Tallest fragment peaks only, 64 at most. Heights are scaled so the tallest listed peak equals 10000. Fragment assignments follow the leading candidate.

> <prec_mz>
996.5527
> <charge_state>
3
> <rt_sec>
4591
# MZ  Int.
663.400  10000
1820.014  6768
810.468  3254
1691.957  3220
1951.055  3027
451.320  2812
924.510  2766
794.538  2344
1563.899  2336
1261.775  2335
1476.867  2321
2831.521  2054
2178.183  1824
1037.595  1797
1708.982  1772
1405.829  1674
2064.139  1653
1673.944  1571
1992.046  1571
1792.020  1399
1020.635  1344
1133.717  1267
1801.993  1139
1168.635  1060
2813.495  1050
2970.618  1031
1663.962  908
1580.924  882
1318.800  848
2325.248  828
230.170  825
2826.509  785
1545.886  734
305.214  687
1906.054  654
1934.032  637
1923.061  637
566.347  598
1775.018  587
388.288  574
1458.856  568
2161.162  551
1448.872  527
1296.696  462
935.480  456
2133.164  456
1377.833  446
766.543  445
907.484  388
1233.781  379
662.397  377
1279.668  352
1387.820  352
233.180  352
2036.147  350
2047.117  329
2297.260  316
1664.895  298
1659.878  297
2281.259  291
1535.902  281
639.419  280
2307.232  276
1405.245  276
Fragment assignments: y3 at 663.400, b12 at 1820.014, y4 at 810.468, b11 at 1691.957, b13 at 1951.055, y1 at 451.320, y5 at 924.510, b2 at 794.538, b10 at 1563.899, b6 at 1261.775, b9 at 1476.867, b15 at 2178.183, y6 at 1037.595, b8 at 1405.829, b14 at 2064.139, b11-H2O at 1673.944, a12 at 1792.020, b4 at 1020.635, b5 at 1133.717, b12-H2O at 1801.993, y7 at 1168.635, a11 at 1663.962, b7 at 1318.800, b16 at 2325.248, b10-H2O at 1545.886, cleaved tag at 305.214, b13-NH3 at 1934.032, a13 at 1923.061, y2 at 566.347, b9-H2O at 1458.856, b15-NH3 at 2161.162, a9 at 1448.872, y8 at 1296.696, a8 at 1377.833, a2 at 766.543, y5-NH3 at 907.484, a6 at 1233.781, y8-NH3 at 1279.668, b8-H2O at 1387.820, a14 at 2036.147, b14-NH3 at 2047.117, a16 at 2297.260, a10 at 1535.902, b16-H2O at 2307.232
Top hit: [TMTpro]-GK[TMTpro]PELQGSASQQMLNFPDK[TMTpro]
How sure: very strong, 99%
Precursor error: -0.2 ppm; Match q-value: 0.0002; Taxon: Rattus norvegicus

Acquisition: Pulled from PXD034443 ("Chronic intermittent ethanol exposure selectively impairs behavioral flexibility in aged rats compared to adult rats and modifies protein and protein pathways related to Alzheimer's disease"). Biological source: Rattus norvegicus. The protease here was trypsin. The mass spectrometer used for acquisition was Q Exactive HF.